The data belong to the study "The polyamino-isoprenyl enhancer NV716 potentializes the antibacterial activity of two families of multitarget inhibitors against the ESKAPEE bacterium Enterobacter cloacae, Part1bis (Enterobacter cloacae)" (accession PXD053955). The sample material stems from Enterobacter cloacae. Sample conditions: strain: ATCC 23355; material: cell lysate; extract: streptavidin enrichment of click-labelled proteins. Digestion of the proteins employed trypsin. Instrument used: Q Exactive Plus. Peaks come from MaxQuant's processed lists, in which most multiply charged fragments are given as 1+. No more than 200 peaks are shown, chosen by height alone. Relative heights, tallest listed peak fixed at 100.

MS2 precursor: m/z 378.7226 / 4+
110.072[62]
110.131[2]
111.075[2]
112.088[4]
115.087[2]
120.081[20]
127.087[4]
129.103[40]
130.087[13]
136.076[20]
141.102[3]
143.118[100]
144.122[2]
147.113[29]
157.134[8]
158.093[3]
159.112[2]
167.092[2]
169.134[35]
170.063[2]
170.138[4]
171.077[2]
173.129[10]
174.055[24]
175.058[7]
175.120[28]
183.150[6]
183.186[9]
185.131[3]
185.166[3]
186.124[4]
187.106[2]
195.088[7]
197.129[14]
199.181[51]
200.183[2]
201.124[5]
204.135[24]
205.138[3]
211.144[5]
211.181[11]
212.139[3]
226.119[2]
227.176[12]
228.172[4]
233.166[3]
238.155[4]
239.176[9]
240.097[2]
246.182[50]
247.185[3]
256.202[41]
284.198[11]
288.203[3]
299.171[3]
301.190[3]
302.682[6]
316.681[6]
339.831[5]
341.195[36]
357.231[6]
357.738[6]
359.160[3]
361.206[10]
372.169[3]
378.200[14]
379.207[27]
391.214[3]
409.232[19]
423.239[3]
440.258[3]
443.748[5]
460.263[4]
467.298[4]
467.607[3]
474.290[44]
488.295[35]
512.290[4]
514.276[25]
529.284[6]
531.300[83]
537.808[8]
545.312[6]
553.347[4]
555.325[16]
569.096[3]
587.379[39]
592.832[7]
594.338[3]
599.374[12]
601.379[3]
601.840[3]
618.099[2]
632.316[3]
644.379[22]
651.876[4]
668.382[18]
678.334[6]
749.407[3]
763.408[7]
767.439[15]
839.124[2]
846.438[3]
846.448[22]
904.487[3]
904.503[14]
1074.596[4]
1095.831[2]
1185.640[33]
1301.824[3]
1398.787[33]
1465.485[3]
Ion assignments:
147.113,y1 +K
204.135,y2 +G
341.195,y3 +H
440.258,y4 +V
553.347,y5 +L
767.439,y7 +VD
904.503,y8 +H
537.808,y10++ +GL
601.840,y11++ +Q
1398.787,y13 +PV
211.144,b2 +LP
129.103,y1-H2O
130.087,y1-NH3
186.124,y2-H2O
187.106,y2-NH3
423.239,y4-NH3
443.748,y8-H2O++
1185.640,y11-NH3
592.832,y11-H2O++
183.150,a2
299.171,internal QGL
110.072,immonium H
111.075,immonium H 13C
205.138,y2 13C
Interpretation: LPVQGLHVDLVHGK [0.99]
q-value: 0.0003
Observed mass: 1510.861 Da